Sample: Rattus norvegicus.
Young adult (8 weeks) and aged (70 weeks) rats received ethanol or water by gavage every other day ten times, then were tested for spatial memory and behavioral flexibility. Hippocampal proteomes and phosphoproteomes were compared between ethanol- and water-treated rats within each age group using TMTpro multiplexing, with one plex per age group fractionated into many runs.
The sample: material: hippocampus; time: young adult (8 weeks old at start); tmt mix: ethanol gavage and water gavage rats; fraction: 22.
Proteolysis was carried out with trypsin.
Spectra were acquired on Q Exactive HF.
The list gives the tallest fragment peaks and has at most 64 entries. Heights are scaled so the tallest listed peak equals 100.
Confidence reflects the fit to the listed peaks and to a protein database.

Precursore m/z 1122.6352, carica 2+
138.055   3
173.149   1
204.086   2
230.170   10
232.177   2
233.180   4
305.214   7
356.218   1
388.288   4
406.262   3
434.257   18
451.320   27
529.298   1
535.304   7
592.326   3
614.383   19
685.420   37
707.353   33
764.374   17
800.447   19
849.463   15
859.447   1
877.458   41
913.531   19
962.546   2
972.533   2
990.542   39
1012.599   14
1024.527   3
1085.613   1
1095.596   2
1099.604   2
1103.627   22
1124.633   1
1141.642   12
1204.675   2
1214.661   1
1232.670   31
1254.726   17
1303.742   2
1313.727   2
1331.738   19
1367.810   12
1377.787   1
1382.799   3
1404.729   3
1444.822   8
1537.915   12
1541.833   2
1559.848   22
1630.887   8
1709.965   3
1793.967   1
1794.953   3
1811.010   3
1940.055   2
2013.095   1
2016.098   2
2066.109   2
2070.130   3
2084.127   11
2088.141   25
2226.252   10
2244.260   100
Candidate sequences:
#1 (+304.21)-ETGDGIILEVLDAYK(+304.21)	99%
Elemental formula: C89[13C]14H168N18[15N]4O32; Theoretical neutral mass: 2243.2546 Da; Intensity explained: 85%; Cleavages seen: 14 of 14; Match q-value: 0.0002; From protein: Protein piccolo (Pclo, Q9JKS6); Protein positions: 2252-2266; Organism: Rattus norvegicus; Measured neutral mass: 2243.256 Da; Order not shown by the fragments: none
Fragment ions: 305.214 intact tag | 356.218 ILE internal | 406.262 a1 | 434.257 b1 | 451.320 y1 | 535.304 b2 | 592.326 b3 | 614.383 y2 | 685.420 y3 | 707.353 b4 | 764.374 b5 | 800.447 y4 | 849.463 a6 | 859.447 b6-H2O | 877.458 b6 | 913.531 y5 | 962.546 a7 | 972.533 b7-H2O | 990.542 b7 | 1012.599 y6 | 1085.613 b8-H2O | 1103.627 b8 | 1141.642 y7 | 1204.675 a9 | 1214.661 b9-H2O | 1232.670 b9 | 1254.726 y8 | 1303.742 a10 | 1313.727 b10-H2O | 1331.738 b10 | 1367.810 y9 | 1444.822 b11 | 1537.915 y11 | 1541.833 b12-H2O | 1559.848 b12 | 1630.887 b13 | 1709.965 y13 | 1811.010 y14 | 2244.260 p